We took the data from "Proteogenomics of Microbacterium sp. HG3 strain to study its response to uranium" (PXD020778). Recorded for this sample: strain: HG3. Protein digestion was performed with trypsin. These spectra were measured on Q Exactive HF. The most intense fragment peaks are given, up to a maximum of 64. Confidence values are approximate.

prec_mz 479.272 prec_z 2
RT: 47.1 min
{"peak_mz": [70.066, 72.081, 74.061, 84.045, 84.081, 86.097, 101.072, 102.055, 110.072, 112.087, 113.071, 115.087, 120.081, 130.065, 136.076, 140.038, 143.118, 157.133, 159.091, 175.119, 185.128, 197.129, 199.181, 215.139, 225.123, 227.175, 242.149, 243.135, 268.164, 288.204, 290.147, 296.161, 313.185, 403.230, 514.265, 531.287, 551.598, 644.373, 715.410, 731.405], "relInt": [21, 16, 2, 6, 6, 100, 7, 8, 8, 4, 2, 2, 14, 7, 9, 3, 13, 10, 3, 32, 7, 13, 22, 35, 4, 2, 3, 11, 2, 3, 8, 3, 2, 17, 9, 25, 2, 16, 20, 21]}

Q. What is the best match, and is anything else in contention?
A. ELALQIDR
Match probability: 99%

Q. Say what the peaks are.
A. {"86.097": "L/I immonium", "215.139": "a2", "175.119": "y1", "531.287": "y4", "715.410": "y6", "403.230": "y3", "644.373": "y5", "243.135": "b2", "157.133": "internal LA-CO", "514.265": "y4-NH3", "102.055": "a1", "290.147": "y2", "185.128": "internal LA", "101.072": "Q immonium", "84.045": "E-H2O immonium", "112.087": "R-NH3 immonium", "225.123": "b2-H2O", "296.161": "b3-H2O", "242.149": "internal LQ", "313.185": "internal ALQ"}